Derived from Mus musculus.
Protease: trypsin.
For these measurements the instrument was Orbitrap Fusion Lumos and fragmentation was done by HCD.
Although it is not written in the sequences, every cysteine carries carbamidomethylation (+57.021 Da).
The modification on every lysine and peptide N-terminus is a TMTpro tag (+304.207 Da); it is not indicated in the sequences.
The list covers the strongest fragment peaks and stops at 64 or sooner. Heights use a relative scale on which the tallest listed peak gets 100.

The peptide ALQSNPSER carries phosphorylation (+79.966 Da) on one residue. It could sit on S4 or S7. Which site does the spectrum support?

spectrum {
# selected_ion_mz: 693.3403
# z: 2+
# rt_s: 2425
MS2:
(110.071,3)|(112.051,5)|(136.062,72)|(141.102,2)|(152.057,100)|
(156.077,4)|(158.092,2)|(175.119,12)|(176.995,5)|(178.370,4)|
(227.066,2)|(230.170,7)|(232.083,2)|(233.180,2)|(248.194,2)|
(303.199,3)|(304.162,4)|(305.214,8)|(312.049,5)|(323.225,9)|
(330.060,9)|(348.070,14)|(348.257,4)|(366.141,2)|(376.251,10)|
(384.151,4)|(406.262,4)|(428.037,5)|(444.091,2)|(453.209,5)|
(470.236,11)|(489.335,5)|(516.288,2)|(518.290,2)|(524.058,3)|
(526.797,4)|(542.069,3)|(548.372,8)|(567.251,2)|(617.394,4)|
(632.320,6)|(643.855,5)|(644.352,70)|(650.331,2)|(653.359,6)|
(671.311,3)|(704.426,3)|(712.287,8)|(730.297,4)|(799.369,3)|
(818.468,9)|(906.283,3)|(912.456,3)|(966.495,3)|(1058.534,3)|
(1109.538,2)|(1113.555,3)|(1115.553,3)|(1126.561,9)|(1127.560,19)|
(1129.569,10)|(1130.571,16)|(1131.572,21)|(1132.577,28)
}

The signal assigned to b4 at 704.426 and b5 at 818.468 is compatible with S7 and not with S4. Site assignment: S7 (ALQSNPS(ph)ER).

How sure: secure
Marked peaks:
158.092 → y1-NH3
175.119 → y1
304.162 → y2
305.214 → whole tag
348.257 → a1
376.251 → b1
470.236 → y4-H3PO4
489.335 → b2
617.394 → b3
644.352 → p-H3PO4^2
671.311 → y6-H3PO4
704.426 → b4
799.369 → y7-H3PO4
818.468 → b5
912.456 → y8-H3PO4